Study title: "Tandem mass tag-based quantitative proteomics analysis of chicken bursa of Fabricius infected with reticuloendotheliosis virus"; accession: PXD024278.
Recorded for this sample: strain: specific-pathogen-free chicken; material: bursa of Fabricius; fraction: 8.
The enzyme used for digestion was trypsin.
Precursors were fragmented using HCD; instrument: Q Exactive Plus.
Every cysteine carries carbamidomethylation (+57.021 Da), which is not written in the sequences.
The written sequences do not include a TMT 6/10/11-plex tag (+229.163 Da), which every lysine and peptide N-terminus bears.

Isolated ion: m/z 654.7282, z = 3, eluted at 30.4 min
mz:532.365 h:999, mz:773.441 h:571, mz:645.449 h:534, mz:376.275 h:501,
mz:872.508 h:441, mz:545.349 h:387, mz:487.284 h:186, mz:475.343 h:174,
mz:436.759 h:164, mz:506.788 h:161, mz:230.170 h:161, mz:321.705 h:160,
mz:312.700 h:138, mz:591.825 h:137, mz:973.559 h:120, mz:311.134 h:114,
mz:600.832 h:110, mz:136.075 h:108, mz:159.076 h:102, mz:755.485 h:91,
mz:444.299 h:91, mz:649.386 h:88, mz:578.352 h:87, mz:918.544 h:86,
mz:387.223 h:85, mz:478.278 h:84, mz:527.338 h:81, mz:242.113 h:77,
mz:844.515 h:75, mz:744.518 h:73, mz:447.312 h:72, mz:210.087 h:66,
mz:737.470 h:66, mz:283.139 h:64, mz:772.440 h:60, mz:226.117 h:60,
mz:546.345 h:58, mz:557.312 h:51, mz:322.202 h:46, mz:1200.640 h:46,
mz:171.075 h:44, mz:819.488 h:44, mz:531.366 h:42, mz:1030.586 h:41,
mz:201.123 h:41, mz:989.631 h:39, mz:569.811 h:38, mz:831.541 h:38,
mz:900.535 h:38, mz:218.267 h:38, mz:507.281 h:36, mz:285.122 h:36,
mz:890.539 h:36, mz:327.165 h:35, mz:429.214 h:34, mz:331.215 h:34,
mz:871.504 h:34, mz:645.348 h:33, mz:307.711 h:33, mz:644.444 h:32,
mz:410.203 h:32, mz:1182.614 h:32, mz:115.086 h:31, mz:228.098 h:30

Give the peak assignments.
m/z 159.076: internal TG
m/z 201.123: internal VT
m/z 230.170: intact tag
m/z 331.215: b1
m/z 376.275: y1
m/z 429.214: internal TPMV
m/z 444.299: b2
m/z 475.343: y2
m/z 527.338: b3-18
m/z 532.365: y3
m/z 545.349: b3
m/z 645.449: y4
m/z 744.518: y5
m/z 773.441: b5
m/z 844.515: a6
m/z 872.508: b6
m/z 973.559: b7
m/z 1030.586: b8
m/z 1200.640: b10-18

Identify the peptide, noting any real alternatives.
{"TLTPMVTGTSVLGVK": "very strong"}

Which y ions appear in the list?
y1, y2, y3, y4 and y5.

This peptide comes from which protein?
Proteasome subunit beta (PSMB4, A0A8V1ABH8), residues 40 to 54.

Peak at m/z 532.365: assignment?
m/z 532.365 is assigned as y3, that is, the last 3 residues (GVK), charge 1+.